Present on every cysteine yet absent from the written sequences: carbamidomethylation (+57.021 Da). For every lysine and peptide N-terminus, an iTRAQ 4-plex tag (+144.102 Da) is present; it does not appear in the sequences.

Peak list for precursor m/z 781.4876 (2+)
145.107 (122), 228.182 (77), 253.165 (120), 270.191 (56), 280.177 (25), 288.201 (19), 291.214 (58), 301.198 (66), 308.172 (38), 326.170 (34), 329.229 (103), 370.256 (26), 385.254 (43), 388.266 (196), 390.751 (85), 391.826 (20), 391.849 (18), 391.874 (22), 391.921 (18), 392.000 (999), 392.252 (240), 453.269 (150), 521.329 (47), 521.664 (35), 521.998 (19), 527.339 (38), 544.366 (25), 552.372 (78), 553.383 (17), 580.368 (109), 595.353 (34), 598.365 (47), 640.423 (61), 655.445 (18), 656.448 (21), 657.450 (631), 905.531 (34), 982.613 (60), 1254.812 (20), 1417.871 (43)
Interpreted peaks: [(657.45, "y4"), (388.27, "y2"), (453.27, "b5²⁺"), (145.11, "cleaved tag"), (580.37, "b2"), (329.23, "y4²⁺"), (552.37, "a2"), (640.42, "y4-NH3"), (982.61, "y7"), (291.21, "y1"), (270.19, "int LR"), (598.37, "int KPLD"), (308.17, "b1"), (527.34, "y3-NH3"), (905.53, "b5"), (326.17, "int PLD"), (595.35, "int PLDLR"), (370.26, "y2-H2O"), (280.18, "a1"), (544.37, "y3"), (1254.81, "y8")]
Assignment: YKPLDLRPK
Estimated confidence: 99%
Modified residues: only the fixed ones
Chemical formula: C65[13C]9H124N17[15N]3O16
Theoretical neutral mass: 1560.9717 Da
Precursor mass error: -7.1 ppm
Matched intensity: 50%
Source protein: Large ribosomal subunit protein uL29 (RPL35, P42766)
Species: Homo sapiens
Precursor neutral mass: 1560.961 Da
Residues the ladder does not order: P3-D5

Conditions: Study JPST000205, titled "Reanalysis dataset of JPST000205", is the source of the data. Species of origin: Homo sapiens. iTRAQ 4-plex labelled peptides from HCT116 clones, SCX fractionation, reversed-phase LC-MS/MS on LTQ Orbitrap Velos with HCD (and CID) fragmentation. Conditions of this sample: strain: HCT116; material: cells; health: colorectal cancer; itraq mix: metastatic clone (116, 117) vs non-metastatic parent clone (114, 115). The protease here was trypsin. Acquired on LTQ Orbitrap Velos.